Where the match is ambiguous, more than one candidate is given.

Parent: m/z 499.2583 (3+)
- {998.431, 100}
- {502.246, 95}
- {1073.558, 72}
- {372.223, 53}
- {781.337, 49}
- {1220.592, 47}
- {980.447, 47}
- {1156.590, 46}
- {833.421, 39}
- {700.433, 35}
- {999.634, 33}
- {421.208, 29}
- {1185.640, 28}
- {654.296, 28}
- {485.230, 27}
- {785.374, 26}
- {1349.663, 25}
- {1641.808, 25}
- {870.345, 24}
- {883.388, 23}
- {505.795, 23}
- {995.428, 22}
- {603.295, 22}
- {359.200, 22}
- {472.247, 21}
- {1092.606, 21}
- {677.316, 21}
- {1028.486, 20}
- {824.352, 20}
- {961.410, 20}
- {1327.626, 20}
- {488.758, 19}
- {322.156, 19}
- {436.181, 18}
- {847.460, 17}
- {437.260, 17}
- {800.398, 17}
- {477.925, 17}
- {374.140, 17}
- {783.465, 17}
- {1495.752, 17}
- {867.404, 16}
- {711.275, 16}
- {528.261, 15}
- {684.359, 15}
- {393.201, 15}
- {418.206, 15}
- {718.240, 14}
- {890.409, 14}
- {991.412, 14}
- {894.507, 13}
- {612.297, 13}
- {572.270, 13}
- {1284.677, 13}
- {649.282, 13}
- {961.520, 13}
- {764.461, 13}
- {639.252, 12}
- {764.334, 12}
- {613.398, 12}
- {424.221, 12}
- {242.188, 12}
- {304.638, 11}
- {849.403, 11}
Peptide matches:
1) FKM[+15.9949]PEM[+15.9949]SIKPQK (confidence 0.99)
Modified residues: oxidation on M3 and oxidation on M6; Molecular formula: C66H110N16O19S2; Calculated monoisotopic mass: 1494.7575 Da; Mass error: -2.9 ppm; Intensity explained: 30%; Organism: Homo sapiens; Measured neutral mass: 1494.753 Da; Order taken from the database: F1-K2, I8-K9, P10-Q11
What each peak is: 372.223: y3 | 613.398: y5 | 700.433: y6 | 847.460: y7 | 488.758: y8++ | 1073.558: y9 | 1220.592: y10 | 1349.663: b11 | 783.465: y7-CH4SO | 1156.590: y10-CH4SO | 502.246: b4-H2O | 477.925: parent-CH4SO+++ | 1495.752: parent

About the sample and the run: The sample was sourced from Homo sapiens. Recorded for this sample: material: esophageal biopsy. Protein digestion was performed with trypsin. These spectra were measured on timsTOF Pro 2.